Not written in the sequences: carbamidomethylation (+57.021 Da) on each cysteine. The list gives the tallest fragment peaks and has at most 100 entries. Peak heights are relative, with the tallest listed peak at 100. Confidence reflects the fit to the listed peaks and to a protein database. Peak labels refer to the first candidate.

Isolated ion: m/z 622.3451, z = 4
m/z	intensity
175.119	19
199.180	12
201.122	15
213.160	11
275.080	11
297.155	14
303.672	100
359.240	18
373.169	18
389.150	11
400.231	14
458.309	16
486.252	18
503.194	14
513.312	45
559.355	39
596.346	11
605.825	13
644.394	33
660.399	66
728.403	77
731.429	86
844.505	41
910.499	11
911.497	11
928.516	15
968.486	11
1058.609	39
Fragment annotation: 644.39: y(6), 731.43: y(7) +S, 844.51: y(8) +L, 1058.61: y(10) +DV, 400.23: b(4), 513.31: b(5) +I, 728.40: b(7) +TN, 928.52: b(9) +LS, 596.35: b(6)-H2O, 910.50: b(9)-H2O, 911.50: b(9)-NH3, 201.12: internal LS, 213.16: internal VL, 275.08: internal NC, 373.17: internal SGLD, 389.15: internal CID, 503.19: internal NCID
Candidates: {"RVSGITNLSLNCIDVLSGLDIVK": "90%"}
Modified residues: only the fixed ones | Share of listed intensity explained: 59% | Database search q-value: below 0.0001 | Species: Streptococcus mutans | Order not shown by the fragments: R1-G4, T6-N7, L8-S9, L10-I13, D14-V15, G18-K23
Probable second peptide in the scan: SKPHVNIGTIGHVDHGKTTLTAAITTVLAR, 5+, precursor 622.55. Ions: 175.12: y(1), 359.24: y(3), 458.31: y(4), 559.36: y(5), 660.40: y(6)

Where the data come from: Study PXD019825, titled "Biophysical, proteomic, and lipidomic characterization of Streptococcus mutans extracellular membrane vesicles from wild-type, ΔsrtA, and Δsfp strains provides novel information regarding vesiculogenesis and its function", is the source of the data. Origin (species): Streptococcus mutans serotype C. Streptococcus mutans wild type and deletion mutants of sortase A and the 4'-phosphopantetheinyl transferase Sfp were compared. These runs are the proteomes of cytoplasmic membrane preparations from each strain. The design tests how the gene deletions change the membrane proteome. Recorded for this sample: material: cytoplasmic membrane; medium: Terleckyj defined medium; genotype: wild type. The peptides come from proteins digested with trypsin. Spectrometer: Q Exactive HF.